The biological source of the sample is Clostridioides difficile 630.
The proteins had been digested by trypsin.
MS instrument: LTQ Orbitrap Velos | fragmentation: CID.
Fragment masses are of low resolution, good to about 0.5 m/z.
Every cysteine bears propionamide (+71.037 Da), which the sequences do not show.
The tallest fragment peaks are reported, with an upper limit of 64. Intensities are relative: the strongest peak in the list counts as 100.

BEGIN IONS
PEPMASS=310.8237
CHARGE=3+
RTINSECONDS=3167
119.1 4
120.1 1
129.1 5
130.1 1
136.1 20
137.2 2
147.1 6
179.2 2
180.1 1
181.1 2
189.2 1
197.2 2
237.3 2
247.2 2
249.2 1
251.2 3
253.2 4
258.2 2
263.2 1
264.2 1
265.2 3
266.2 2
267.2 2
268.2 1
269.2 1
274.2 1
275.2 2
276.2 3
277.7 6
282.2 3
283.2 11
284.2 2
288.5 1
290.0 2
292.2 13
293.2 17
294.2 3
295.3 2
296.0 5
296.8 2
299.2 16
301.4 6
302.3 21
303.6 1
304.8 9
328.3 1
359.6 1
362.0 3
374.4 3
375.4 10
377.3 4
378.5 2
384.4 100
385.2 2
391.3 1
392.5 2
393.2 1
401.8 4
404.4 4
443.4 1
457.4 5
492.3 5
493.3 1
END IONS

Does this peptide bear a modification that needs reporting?
No modifications to list.

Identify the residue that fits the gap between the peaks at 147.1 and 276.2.
Difference 129.1, in line with glutamate (E) (residue mass 129.0).

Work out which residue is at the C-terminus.
The residue is lysine (K).

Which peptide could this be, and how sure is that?
YFKDTEK
Certainty: 95%

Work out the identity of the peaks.
136.1 = Y immonium, 147.1 = y1, 258.2 = y2-H2O, 276.2 = y2, 283.2 = a2, 293.2 = b2-H2O, 375.4 = y6-H2O++, 377.3 = y3, 384.4 = y6++, 492.3 = y4, 493.3 = y4 isotope